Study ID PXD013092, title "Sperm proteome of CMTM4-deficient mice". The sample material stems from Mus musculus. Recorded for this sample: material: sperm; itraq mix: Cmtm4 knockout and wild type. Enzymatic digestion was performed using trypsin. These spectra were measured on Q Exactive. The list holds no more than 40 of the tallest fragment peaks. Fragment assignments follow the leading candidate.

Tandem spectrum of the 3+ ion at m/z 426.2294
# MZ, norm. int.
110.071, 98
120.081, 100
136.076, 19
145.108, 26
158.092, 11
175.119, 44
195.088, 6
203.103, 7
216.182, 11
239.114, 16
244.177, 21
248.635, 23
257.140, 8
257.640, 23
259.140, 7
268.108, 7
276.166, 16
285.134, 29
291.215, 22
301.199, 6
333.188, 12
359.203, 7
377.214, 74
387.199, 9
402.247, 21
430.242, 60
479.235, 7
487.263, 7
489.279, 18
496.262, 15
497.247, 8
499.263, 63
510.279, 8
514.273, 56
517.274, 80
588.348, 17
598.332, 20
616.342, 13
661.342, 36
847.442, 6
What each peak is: 175.119: y1; 276.166: y2; 377.214: y3; 514.273: y4; 257.640: y4++; 661.342: y5; 847.442: y7; 244.177: b1; 301.199: b2; 430.242: b3; 517.274: b4; 616.342: b5; 158.092: y1-NH3; 259.140: y2-NH3; 359.203: y3-H2O; 496.262: y4-H2O; 497.247: y4-NH3; 248.635: y4-H2O++; 499.263: b4-H2O; 598.332: b5-H2O; 216.182: a1; 402.247: a3; 489.279: a4; 588.348: a5; 203.103: internal TT; 239.114: internal HT; 257.140: internal FH-CO; 285.134: internal FH; 110.071: immonium H; 120.081: immonium F; 145.108: tag ion
Interpretation: (+144.10)-VGESVFHTTR, 0.99
Chemical formula: C53[13C]3H89N16[15N]O17
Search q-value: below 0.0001
Observed mass: 1275.666 Da
Residues the ladder does not order: none